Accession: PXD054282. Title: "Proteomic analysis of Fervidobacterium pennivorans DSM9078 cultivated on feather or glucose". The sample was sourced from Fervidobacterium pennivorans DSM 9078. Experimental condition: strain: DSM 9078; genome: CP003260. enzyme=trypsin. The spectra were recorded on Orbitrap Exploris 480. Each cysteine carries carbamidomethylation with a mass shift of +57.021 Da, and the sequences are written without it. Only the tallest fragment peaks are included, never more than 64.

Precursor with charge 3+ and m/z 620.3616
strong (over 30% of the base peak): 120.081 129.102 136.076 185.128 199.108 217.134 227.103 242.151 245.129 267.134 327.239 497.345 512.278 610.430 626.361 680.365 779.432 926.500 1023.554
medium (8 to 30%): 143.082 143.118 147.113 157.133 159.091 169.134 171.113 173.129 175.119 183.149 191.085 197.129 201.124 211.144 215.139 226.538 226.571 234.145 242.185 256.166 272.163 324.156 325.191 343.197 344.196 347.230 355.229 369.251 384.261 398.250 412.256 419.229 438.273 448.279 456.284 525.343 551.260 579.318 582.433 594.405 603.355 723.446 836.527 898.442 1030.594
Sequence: IKIAAIPEPFVTMTLSK [high]
Molecular formula: C87H147N19O23S | Calculated mass: 1858.0638 Da | Bonds covered: 12 of 16 | Neutral mass: 1858.063 Da | Stretches of unproven order: I1-K2, I3-A5, P7-E8
Annotated peaks:
- 120.08: Imm-F
- 129.10: y1-H2O
- 147.11: y1
- 169.13: b3-H2O(2+)
- 234.15: y2
- 242.19: b2
- 256.17: IAA internal
- 324.16: PEP internal
- 344.20: PFV internal
- 347.23: y3
- 369.25: IAAI internal
- 384.26: KIAA internal
- 448.28: y4
- 497.35: b5
- 512.28: y9(2+)
- 579.32: y5
- 582.43: a6
- 610.43: b6
- 680.37: y6
- 779.43: y7
- 836.53: b8
- 926.50: y8
- 1023.55: y9